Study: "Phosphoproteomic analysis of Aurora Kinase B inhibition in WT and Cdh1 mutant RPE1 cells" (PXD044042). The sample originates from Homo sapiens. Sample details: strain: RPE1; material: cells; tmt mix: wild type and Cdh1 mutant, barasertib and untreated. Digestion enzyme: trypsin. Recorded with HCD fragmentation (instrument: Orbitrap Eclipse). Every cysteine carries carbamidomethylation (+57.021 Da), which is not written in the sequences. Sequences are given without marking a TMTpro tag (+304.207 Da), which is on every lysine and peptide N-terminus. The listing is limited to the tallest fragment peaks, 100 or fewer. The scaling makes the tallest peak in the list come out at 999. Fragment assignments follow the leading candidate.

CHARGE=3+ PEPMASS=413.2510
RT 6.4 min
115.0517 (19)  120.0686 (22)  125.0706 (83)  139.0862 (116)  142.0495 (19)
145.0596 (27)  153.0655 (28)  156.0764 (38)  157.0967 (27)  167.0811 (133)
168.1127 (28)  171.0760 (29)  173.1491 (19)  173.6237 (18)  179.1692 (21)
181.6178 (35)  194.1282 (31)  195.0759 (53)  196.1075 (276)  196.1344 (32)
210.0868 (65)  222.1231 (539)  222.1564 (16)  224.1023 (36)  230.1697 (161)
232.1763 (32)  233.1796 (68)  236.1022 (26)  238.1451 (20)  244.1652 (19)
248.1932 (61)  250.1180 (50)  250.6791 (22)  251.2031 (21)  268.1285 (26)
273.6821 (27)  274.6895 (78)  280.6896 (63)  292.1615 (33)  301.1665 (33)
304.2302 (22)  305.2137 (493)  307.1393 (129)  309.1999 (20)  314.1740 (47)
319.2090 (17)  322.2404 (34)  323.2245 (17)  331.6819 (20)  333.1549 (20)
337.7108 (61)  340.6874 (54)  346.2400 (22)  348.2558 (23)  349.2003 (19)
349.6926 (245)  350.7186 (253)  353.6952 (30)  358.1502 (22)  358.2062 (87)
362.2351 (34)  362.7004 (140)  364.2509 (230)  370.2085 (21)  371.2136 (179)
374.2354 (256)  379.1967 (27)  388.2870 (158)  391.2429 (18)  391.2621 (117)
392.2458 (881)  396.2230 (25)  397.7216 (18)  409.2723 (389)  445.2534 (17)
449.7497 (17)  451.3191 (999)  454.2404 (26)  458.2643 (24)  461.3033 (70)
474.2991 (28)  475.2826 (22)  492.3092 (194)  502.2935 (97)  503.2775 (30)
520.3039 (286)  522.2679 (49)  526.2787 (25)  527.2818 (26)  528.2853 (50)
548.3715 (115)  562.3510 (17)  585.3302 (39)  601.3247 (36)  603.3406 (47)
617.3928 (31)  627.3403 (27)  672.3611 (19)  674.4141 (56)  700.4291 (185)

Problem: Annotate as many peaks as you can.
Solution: {"451.3191": "y1", "392.2458": "b1", "305.2137": "tag ion", "364.2509": "a1", "548.3715": "y2", "274.6895": "y2++", "603.3406": "b4", "585.3302": "b4-H2O", "617.3928": "y3-H2O", "309.1999": "y3-H2O++", "672.3611": "b5-H2O"}

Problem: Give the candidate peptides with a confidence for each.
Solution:
#1 SGGPSPK 0.85
#2 none of these 0.15

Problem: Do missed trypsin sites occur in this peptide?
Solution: No, none.

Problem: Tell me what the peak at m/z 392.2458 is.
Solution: m/z 392.2458, ion b1, the first residue (S), charge 1+.